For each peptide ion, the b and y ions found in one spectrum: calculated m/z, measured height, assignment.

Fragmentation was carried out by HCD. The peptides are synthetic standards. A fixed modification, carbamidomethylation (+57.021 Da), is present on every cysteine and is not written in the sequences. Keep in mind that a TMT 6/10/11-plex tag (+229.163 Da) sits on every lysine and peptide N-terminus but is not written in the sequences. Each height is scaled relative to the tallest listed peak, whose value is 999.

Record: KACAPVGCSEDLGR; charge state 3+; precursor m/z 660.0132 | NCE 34
175.119[180] (y1)
232.140[40] (y2)
294.218[80] (b1²⁺)
329.736[100] (b2²⁺)
345.224[999] (y3)
409.752[559] (b3²⁺)
445.270[749] (b4²⁺)
460.251[130] (y4)
493.797[190] (b5²⁺)
543.331[470] (b6²⁺)
545.253[150] (y10²⁺)
571.841[180] (b7²⁺)
587.428[50] (b1)
589.294[30] (y5)
651.857[190] (b8²⁺)
658.465[40] (b2)
676.326[90] (y6)
695.373[70] (b9²⁺)
759.894[140] (b10²⁺)
817.408[889] (b11²⁺)
836.357[60] (y7)
873.950[50] (b12²⁺)
889.533[140] (b4)
893.378[320] (y8)
902.460[70] (b13²⁺)
992.447[70] (y9)
1089.499[290] (y10)
1160.536[50] (y11)
1320.567[10] (y12)
1391.604[20] (y13)

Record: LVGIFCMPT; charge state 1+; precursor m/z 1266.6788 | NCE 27
217.118[20] (y2)
343.254[70] (b1)
442.323[140] (b2)
499.344[100] (b3)
612.428[320] (b4)
759.497[260] (b5)
919.527[500] (b6)
924.432[30] (y8)
1050.568[999] (b7)
1147.620[40] (b8)

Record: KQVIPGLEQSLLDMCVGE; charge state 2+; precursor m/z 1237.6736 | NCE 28
464.181[100] (y4)
587.428[60] (b1)
595.221[40] (y5)
715.487[30] (b2)
726.453[60] (b9²⁺)
769.969[120] (b10²⁺)
814.555[160] (b3)
823.332[50] (y7)
826.511[260] (b11²⁺)
883.053[400] (b12²⁺)
927.639[919] (b4)
940.567[999] (b13²⁺)
1006.087[320] (b14²⁺)
1023.449[30] (y9)
1086.102[460] (b15²⁺)
1135.636[430] (b16²⁺)
1151.507[30] (y10)
1164.147[210] (b17²⁺)
1194.797[80] (b7)
1323.840[60] (b8)
1451.899[50] (b9)
1547.708[170] (y14)
1652.015[30] (b11)
1880.126[20] (b13)

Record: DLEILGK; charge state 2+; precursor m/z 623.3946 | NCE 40
345.197[639] (b1)
376.276[410] (y1)
433.297[490] (y2)
458.281[250] (b2)
546.381[430] (y3)
587.324[999] (b3)
659.465[250] (y4)
700.408[519] (b4)
788.508[150] (y5)
813.492[250] (b5)
870.513[80] (b6)
901.592[200] (y6)

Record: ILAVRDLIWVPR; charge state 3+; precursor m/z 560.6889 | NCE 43
175.119[804] (y1)
272.172[873] (y2)
343.254[999] (b1)
371.240[299] (y3)
391.776[161] (b5²⁺)
449.290[712] (b6²⁺)
456.338[482] (b2)
505.832[448] (b7²⁺)
527.375[850] (b3)
527.811[34] (y8²⁺)
557.319[792] (y4)
562.374[735] (b8²⁺)
612.864[126] (y10²⁺)
626.444[276] (b4)
655.413[494] (b9²⁺)
670.404[390] (y5)
704.948[276] (b10²⁺)
753.474[103] (b11²⁺)
783.488[299] (y6)
898.515[207] (y7)
1010.656[34] (b7)
1123.740[80] (b8)
1153.684[34] (y9)

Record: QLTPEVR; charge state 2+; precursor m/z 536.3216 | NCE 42
175.119[999] (y1)
274.187[689] (y2)
358.229[679] (b1)
471.313[470] (b2)
500.283[240] (y4)
572.361[739] (b3)
601.330[100] (y5)
714.414[210] (y6)
798.456[420] (b5)

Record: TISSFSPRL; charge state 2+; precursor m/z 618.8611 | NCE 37
331.218[130] (b1)
385.256[50] (y3)
444.302[50] (b2)
472.288[10] (y4)
531.334[40] (b3)
553.314[120] (b8²⁺)
618.366[150] (b4)
619.356[999] (y5)
706.388[20] (y6)
765.434[70] (b5)
793.420[70] (y7)
852.466[110] (b6)
906.504[40] (y8)

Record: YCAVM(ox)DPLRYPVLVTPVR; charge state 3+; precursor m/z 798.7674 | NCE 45
175.119[999] (y1)
274.187[20] (y2)
371.240[270] (y3)
393.234[480] (b1)
440.784[20] (y8²⁺)
472.288[110] (y4)
553.264[569] (b2)
571.356[120] (y5)
600.367[50] (y10²⁺)
624.301[639] (b3)
656.909[20] (y11²⁺)
676.339[30] (b9²⁺)
684.440[320] (y6)
705.435[729] (y12²⁺)
723.370[370] (b4)
783.509[130] (y7)
806.397[150] (b11²⁺)
880.561[719] (y8)
985.432[70] (b6)
1043.625[360] (y9)

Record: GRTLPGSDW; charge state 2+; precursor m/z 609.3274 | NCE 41
205.097[413] (y1)
287.192[53] (b1)
320.124[226] (y2)
329.216[107] (b4²⁺)
377.742[93] (b5²⁺)
406.253[160] (b6²⁺)
407.156[27] (y3)
443.293[133] (b2)
449.769[173] (b7²⁺)
464.178[27] (y4)
507.283[999] (b8²⁺)
544.340[120] (b3)
561.230[573] (y5)
657.424[120] (b4)
674.314[40] (y6)
754.477[13] (b5)
811.499[80] (b6)
898.531[40] (b7)
931.463[13] (y8)
1013.558[133] (b8)

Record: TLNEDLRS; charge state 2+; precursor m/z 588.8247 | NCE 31
331.218[50] (b1)
375.235[689] (y3)
444.302[40] (b2)
490.262[20] (y4)
536.303[80] (b7²⁺)
558.345[40] (b3)
687.387[70] (b4)
733.348[20] (y6)
802.414[999] (b5)
846.432[50] (y7)
915.498[50] (b6)

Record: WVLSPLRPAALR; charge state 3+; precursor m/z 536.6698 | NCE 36
175.119[694] (y1)
264.169[111] (y5²⁺)
288.203[28] (y2)
342.219[42] (y6²⁺)
359.240[35] (y3)
398.761[7] (y7²⁺)
416.250[236] (b1)
430.277[62] (y4)
447.288[69] (y8²⁺)
490.804[55] (y9²⁺)
515.318[444] (b2)
527.330[999] (y5)
541.340[264] (b7²⁺)
547.346[125] (y10²⁺)
596.880[284] (y11²⁺)
625.385[90] (b9²⁺)
628.402[361] (b3)
660.903[465] (b10²⁺)
683.431[7] (y6)
715.434[513] (b4)
717.445[361] (b11²⁺)
796.515[14] (y7)
893.568[28] (y8)
925.571[69] (b6)
980.600[21] (y9)
1093.684[21] (y10)
1192.752[7] (y11)
1249.762[42] (b9)
1320.799[14] (b10)

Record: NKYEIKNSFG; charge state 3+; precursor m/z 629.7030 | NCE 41
223.108[110] (y2)
344.213[370] (b1)
351.239[260] (b2²⁺)
424.183[30] (y4)
432.771[190] (b3²⁺)
497.292[999] (b4²⁺)
553.834[220] (b5²⁺)
701.471[100] (b2)
772.448[70] (y9²⁺)
781.441[300] (y5)
864.534[50] (b3)
894.525[170] (y6)
993.577[200] (b4)
1023.567[80] (y7)
1106.661[70] (b5)
1186.631[80] (y8)